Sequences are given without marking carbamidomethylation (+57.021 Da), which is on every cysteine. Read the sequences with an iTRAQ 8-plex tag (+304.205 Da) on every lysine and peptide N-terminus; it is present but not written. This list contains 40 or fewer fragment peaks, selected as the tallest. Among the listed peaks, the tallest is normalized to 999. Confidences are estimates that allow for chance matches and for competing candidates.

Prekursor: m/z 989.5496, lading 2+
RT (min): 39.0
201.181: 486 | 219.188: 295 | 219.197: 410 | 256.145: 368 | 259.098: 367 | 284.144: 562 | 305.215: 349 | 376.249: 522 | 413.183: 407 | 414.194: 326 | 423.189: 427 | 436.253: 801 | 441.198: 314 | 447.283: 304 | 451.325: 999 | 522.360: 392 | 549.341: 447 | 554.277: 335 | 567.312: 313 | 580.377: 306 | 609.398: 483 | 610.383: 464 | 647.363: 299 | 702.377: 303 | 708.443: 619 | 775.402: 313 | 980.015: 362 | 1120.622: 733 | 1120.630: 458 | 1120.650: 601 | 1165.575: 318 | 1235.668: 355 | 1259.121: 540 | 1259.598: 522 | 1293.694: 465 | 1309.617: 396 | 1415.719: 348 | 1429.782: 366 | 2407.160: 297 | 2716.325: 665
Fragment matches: 451.33 [y1 +K], 1429.78 [y10], 436.25 [b1 +M], 549.34 [b2 +I], 1293.69 [b9], 305.22 [cleaved tag]
Leading candidate: MIISTEWGAFSK [90%]
Modifications: only the fixed ones
Monoisotopic mass: 1977.0855 Da
Mass error: -0.4 ppm
Bond coverage: 4 of 11
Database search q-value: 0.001
Protein's organism: Arachis hypogaea
Residues the ladder does not order: I3-A9, F10-S11

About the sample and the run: Organism: Arachis hypogaea. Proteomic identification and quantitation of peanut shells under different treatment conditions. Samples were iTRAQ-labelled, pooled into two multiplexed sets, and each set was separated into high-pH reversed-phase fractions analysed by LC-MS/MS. Experimental condition: run type: fraction series; material: shell; extract: high-pH reversed-phase peptide fraction; itraq channels: mixed treatment conditions. enzyme=trypsin. What were the spectra measured on? TripleTOF 5600.